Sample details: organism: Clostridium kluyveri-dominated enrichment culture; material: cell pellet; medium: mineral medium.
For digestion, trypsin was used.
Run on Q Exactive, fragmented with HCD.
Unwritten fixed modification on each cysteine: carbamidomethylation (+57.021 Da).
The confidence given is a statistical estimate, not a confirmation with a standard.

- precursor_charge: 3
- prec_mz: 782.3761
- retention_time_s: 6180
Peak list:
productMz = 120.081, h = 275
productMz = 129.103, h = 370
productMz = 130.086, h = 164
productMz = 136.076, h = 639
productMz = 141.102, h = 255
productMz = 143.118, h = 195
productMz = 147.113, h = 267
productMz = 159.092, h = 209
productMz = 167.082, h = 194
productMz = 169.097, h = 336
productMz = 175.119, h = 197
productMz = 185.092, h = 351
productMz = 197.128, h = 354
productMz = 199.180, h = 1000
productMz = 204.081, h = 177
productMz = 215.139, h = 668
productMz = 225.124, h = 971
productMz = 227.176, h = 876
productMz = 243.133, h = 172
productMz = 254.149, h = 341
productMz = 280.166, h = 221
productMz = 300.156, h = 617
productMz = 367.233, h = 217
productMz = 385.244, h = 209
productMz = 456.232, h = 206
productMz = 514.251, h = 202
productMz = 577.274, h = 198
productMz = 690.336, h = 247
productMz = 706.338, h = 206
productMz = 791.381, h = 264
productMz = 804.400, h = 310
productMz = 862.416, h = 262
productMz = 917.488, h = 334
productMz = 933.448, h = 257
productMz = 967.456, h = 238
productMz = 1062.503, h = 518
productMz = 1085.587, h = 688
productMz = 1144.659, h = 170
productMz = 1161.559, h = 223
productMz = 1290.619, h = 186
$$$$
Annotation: immonium Y 136.08, y1 175.12, a2 215.14, b2-H2O 225.12, b2 243.13, b3 300.16, y4 456.23, int(PSITD) 514.25, y6 690.34, y7 791.38, y8 862.42, y9 933.45, y10 1062.50, y11 1161.56, y12 1290.62
Candidate sequences:
  ELGLPSITDEEVEAATYAHGSR (0.99)
Modifications: none
Calculated monoisotopic mass: 2344.1183 Da
Matched intensity: 41%